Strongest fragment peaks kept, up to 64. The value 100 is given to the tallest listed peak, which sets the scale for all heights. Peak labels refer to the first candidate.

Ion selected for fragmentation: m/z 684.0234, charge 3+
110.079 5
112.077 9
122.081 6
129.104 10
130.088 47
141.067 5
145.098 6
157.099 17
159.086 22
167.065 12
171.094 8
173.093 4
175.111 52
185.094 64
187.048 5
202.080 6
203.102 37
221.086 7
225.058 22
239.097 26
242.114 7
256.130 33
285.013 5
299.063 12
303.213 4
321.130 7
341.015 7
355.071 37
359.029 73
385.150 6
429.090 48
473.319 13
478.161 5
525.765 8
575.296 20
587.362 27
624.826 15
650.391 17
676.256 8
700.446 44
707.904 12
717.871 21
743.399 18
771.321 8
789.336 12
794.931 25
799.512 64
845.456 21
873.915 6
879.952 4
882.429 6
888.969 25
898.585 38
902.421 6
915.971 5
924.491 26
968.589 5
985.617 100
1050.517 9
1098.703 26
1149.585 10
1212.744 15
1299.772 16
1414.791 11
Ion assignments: y2+ (303.21); y4+ (473.32); y5+ (587.36); y6+ (700.45); y7+ (799.51); y8+ (898.59); y9+ (985.62); y10+ (1098.70); y11+ (1212.74); y12+ (1299.77); y12++ (650.39); y13+ (1414.79); y13++ (707.90); y15++ (794.93); y16++ (845.46); y17++ (888.97); y18++ (924.49); b2+ (203.10); y9-NH3+ (968.59); y17-H2O++ (879.95); y18-NH3++ (915.97); b2-H2O+ (185.09); b3-H2O+ (256.13); internal TA-CO (145.10); internal TA (173.09); internal SN (202.08)
ID: TTASTCADSNLSVVLNGLKR, confident
Modified residues: none
Chemical formula: C84H148N26O31S
Monoisotopic mass: 2049.0525 Da
Precursor mass error: -2.0 ppm
Matched intensity: 52%
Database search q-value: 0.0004
Protein: 60S ribosomal protein L34 (GSPATT00032567001, A0BVZ8)
Taxon: Paramecium tetraurelia
Measured neutral mass: 2049.048 Da
Stretches of unproven order: C6-A7, G17-L18, K19-R20

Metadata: Origin (species): Paramecium tetraurelia. The study examines the role of the Spt4-Spt5 elongation complex in germline non-coding transcription during meiosis in Paramecium tetraurelia. Cells expressing 3xFLAG-tagged Spt4mB or Spt5m, and control cells, were harvested at the start of the sexual cycle, and anti-FLAG pull-downs were analysed by mass spectrometry to identify interacting proteins. Experimental condition: material: whole-cell extract; time: beginning of sexual cycle (meiosis); medium: WGP medium, then starved; extract: anti-FLAG immunoprecipitate. Proteins were proteolysed with trypsin. Acquisition instrument: Q Exactive.